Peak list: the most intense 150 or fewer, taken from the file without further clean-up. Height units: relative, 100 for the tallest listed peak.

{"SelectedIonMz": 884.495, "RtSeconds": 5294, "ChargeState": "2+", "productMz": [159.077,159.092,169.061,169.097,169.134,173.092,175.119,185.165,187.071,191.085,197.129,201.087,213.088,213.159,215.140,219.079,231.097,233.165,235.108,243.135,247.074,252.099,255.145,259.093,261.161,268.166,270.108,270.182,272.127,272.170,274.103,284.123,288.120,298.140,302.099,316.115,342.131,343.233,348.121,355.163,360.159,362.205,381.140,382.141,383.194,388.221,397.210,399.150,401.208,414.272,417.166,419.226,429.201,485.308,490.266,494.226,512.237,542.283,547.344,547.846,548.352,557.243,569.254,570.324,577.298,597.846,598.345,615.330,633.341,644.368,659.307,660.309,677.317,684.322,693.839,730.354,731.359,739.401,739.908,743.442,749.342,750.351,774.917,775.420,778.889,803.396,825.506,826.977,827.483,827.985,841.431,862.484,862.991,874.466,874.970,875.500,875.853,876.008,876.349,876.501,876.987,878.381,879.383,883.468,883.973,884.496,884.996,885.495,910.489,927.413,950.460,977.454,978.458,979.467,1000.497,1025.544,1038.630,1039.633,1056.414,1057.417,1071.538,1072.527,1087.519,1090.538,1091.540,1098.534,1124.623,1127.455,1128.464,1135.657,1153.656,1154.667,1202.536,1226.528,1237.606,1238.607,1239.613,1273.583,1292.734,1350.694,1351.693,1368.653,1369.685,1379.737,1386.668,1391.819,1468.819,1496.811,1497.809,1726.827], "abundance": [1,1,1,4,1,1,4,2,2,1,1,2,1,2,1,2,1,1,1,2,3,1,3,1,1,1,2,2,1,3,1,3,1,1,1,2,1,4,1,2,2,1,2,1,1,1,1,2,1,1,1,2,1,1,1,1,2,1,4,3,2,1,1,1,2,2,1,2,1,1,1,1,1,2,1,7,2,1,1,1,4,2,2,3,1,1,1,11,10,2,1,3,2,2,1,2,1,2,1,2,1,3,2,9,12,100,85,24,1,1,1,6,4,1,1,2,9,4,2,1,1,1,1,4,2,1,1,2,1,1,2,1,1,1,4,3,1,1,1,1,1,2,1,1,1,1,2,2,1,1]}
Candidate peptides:
- DMIVRDPVVVTATVPR	very strong
Mods: none; Formula: C77H134N22O23S; Share of listed intensity explained: 59%; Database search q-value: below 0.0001; Source protein: PAN domain protein (SPO0133, Q5LWT4); Location: 1202-1217; Measured neutral mass: 1766.975 Da; Order not fixed by the main ion series: V4-R5, P7-V9, T11-V14
Peak identities:
m/z 175.119: y1
m/z 219.079: a2
m/z 247.074: b2
m/z 255.145: y2-NH3
m/z 272.170: y2
m/z 360.159: b3
m/z 615.330: b5
m/z 644.368: y6
m/z 730.354: b6
m/z 731.359: b6 M+1
m/z 739.908: b14-H2O++
m/z 743.442: y7
m/z 826.977: y15++
m/z 827.483: y15++ M+1
m/z 827.985: y15++ M+2
m/z 884.496: p++
m/z 884.996: p++ M+1
m/z 885.495: p++ M+2
m/z 1025.544: b9
m/z 1038.630: y10
m/z 1039.633: y10 M+1
m/z 1153.656: y11
m/z 1154.667: y11 M+1
m/z 1292.734: y12-NH3
m/z 1379.737: b13-H2O
m/z 1468.819: a14
m/z 1496.811: b14
m/z 1497.809: b14 M+1
Apparently also in the isolation window: EGTELFIVEGDSAGGSAK, 2+, precursor 883.92. Ions: b2 187.071, b3 288.120, y4 362.205, y5 419.226, b6 677.317, y9 749.342, y10 878.381, y11 977.454, y12 1090.538, y13 1237.606, y14 1350.694

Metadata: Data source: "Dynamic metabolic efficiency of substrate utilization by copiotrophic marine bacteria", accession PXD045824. Organisms in this study: Alteromonas macleodii and Ruegeria pomeroyi DSS-3. Experimental condition: strain: DSS-3; material: cells; medium: acetate. Proteins were cut into peptides with trypsin. Acquired on Orbitrap Fusion.